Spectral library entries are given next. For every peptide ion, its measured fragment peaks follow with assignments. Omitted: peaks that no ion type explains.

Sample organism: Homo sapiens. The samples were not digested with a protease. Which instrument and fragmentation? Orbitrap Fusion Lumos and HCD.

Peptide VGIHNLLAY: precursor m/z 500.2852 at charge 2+
<peaks>
(110.071) 5 <imm H>
(129.102) 2 <a2>
(136.076) 36 <imm Y>
(157.134) 2 <LA-28 internal>
(182.081) 100 <y1>
(185.128) 4 <LA internal>
(252.109) 5 <HN internal>
(253.118) 43 <y2>
(308.172) 2 <GIH internal>
(317.688) 3 <b6^2+>
(365.193) 5 <IHN internal>
(379.245) 2 <a4>
(407.240) 7 <b4>
(422.215) 4 <GIHN internal>
(478.277) 8 <IHNL internal>
(504.255) 3 <b5-17>
(521.283) 15 <b5>
(616.355) 2 <b6-18>
(617.340) 7 <b6-17>
(634.367) 55 <b6>
(729.441) 4 <b7-18>
(730.428) 7 <b7-17>
(747.452) 40 <b7>
(790.494) 7 <a8>
(800.481) 3 <b8-18>
(801.464) 6 <b8-17>
(818.489) 30 <b8>
</peaks>
Est. probability: 99%